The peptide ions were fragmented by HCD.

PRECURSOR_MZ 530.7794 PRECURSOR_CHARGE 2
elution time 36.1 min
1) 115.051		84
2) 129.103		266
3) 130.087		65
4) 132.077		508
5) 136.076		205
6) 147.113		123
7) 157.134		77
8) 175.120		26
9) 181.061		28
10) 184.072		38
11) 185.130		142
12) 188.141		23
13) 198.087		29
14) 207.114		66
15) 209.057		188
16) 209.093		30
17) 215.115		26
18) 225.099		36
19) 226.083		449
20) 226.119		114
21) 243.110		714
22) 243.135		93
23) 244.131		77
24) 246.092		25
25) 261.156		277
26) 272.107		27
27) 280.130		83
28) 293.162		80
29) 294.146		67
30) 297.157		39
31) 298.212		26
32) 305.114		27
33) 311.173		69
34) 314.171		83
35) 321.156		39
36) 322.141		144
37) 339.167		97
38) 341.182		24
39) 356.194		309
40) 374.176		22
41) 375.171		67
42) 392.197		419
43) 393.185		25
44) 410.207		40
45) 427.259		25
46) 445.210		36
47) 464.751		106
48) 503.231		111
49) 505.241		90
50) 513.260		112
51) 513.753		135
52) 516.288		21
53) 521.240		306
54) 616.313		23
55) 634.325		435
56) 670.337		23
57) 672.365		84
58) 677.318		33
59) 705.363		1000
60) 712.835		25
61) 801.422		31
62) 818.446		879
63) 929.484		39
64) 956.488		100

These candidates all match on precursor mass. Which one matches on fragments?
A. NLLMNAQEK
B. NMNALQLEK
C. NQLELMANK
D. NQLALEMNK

D - NQLALEMNK. Matched ions (b and y): 1 for A, 2 for B, 6 for C and 9 for D.

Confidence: 99%
Explained peaks: {"129.103": "y1-H2O", "130.087": "y1-NH3", "147.113": "y1", "157.134": "LA-CO internal", "185.130": "LA internal", "215.115": "a2", "225.099": "b2-H2O", "226.083": "b2-NH3", "243.110": "b2", "243.135": "LE internal", "244.131": "y2-NH3", "246.092": "MN internal", "261.156": "y2", "298.212": "LAL internal", "314.171": "ALE internal", "339.167": "b3-NH3", "356.194": "b3", "374.176": "LEM internal", "375.171": "y3-NH3", "392.197": "y3", "410.207": "b4-NH3", "427.259": "LALE internal", "445.210": "ALEM internal", "464.751": "y8-H2O++", "503.231": "y4-H2O", "521.240": "y4", "616.313": "y5-H2O", "634.325": "y5", "705.363": "y6", "801.422": "y7-NH3", "818.446": "y7", "929.484": "y8-NH3"}